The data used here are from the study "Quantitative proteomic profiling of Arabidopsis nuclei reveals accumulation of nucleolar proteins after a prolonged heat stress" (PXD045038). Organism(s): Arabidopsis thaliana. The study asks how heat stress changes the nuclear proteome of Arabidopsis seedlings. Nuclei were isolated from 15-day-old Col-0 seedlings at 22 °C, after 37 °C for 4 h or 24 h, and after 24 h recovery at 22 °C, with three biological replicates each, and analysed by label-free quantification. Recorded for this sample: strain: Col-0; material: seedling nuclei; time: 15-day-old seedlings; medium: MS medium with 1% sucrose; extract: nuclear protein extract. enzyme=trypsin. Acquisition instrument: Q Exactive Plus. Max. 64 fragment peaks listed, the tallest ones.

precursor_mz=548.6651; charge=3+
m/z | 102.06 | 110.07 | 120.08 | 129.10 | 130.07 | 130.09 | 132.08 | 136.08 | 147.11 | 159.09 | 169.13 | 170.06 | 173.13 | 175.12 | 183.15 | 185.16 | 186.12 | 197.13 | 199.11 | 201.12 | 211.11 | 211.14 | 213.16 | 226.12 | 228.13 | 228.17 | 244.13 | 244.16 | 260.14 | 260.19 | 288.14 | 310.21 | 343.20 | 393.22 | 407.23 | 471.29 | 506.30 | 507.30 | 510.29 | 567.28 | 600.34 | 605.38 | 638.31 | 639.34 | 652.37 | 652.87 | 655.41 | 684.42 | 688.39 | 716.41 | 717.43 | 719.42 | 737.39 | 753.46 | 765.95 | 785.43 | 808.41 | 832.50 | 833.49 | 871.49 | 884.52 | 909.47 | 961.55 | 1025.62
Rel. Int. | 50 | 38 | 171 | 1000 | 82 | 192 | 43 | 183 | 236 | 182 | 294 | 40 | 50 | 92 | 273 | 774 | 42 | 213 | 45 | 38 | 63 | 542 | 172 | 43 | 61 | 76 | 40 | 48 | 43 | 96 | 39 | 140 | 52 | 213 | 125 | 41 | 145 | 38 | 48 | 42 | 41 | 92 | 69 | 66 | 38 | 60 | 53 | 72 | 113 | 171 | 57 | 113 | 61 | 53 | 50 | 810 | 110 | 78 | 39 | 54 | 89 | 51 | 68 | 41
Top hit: IVKVDKELNVVM(+15.99)IK (confidence 99%)
Modifications: oxidation on M12 | Molecular formula: C74H134N18O21S | Calculated monoisotopic mass: 1642.9692 Da | Share of listed intensity explained: 43% | Neutral mass: 1642.973 Da | Residues whose order the peaks leave open: V4-K6
Assignments: 102.06 E immonium | 129.10 y1-18 | 130.09 y1-17 | 147.11 y1 | 185.16 a2 | 213.16 b2 | 260.19 y2 | 343.20 internal-KVD | 407.23 y3 | 471.29 internal-KVDK | 506.30 y4 | 605.38 y5 | 652.37 y11^2+ | 652.87 y11^2+ 13C | 655.41 y6-64 | 684.42 y12-64^2+ | 716.41 y12^2+ | 719.42 y6 | 765.95 y13^2+ | 832.50 y7 | 961.55 y8